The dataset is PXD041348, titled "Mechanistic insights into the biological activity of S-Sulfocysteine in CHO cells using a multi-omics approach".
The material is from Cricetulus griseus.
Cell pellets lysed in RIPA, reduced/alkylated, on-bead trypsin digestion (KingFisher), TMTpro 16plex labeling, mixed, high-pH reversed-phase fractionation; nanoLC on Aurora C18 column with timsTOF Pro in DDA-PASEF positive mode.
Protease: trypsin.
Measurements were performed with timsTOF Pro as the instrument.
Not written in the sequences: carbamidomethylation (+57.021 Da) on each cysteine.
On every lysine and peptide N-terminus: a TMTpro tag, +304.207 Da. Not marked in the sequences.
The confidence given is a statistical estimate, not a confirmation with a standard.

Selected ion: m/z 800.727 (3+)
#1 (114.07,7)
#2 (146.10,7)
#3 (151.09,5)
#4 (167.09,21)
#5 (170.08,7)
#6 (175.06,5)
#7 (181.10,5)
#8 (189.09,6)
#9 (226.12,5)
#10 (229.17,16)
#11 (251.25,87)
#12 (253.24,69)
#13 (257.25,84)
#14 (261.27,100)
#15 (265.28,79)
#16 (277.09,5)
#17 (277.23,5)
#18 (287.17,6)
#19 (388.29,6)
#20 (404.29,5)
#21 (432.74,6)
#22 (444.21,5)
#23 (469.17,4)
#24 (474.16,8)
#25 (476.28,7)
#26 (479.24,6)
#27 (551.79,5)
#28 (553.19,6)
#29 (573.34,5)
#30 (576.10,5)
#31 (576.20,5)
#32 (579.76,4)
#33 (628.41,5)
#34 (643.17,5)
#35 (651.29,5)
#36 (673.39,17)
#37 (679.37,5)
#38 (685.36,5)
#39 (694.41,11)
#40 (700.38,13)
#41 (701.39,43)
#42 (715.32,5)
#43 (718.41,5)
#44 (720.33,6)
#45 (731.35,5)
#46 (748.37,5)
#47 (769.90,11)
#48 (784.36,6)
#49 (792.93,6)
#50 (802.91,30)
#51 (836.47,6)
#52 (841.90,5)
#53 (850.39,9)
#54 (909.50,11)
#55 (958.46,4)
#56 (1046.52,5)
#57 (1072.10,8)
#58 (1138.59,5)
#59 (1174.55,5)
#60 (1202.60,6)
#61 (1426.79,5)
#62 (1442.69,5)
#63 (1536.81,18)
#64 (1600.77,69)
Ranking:
  GNPQPCSETESSQKEN - 0.55
  something unlisted - 0.45
Peaks accounted for:
b4+ 701.39
a4+ 673.39
y5+ 909.50
y3+ 694.41
y12++ 850.39
b2+ 476.28
y10+ 1442.69
b8+ 1174.55
b6+ 958.46